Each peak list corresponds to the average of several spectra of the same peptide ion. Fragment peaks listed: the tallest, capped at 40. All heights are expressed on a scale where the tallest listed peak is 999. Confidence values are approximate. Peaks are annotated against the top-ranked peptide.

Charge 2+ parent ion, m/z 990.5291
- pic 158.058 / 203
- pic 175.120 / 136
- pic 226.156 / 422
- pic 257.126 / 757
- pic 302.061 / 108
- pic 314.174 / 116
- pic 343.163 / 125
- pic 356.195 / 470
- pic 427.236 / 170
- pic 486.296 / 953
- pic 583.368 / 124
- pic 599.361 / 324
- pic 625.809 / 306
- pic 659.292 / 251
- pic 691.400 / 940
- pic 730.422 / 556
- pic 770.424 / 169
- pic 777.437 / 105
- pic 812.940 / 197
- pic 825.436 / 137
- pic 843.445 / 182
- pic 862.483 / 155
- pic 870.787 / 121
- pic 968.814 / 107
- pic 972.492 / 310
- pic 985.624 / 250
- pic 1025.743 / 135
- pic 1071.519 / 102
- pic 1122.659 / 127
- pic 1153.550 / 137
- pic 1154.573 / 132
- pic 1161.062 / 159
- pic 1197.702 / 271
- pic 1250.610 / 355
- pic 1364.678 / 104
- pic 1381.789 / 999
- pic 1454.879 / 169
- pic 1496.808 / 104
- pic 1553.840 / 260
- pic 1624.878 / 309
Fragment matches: y1+ at 175.120 | y9+ at 985.624 | y11+ at 1197.702 | y11++ at 599.361 | y13+ at 1381.789 | y13++ at 691.400 | y14+ at 1496.808 | y15+ at 1553.840 | y16+ at 1624.878 | y16++ at 812.940 | y17++ at 862.483 | b1+ at 158.058 | b2+ at 257.126 | b3+ at 356.195 | b4+ at 427.236 | internal VAGD at 343.163
Likeliest peptide: [Carbamyl]-NVVAGDPSPDGQGTLLIKR
Confidence: 99%
Not ruled out: -
Calculated mass: 1979.0436 Da; Intensity explained: 51%; Order not fixed by the main ion series: P7-S8, P9-D10, G11-K18

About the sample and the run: The biological material was derived from Escherichia coli. Peptides were fragmented with HCD.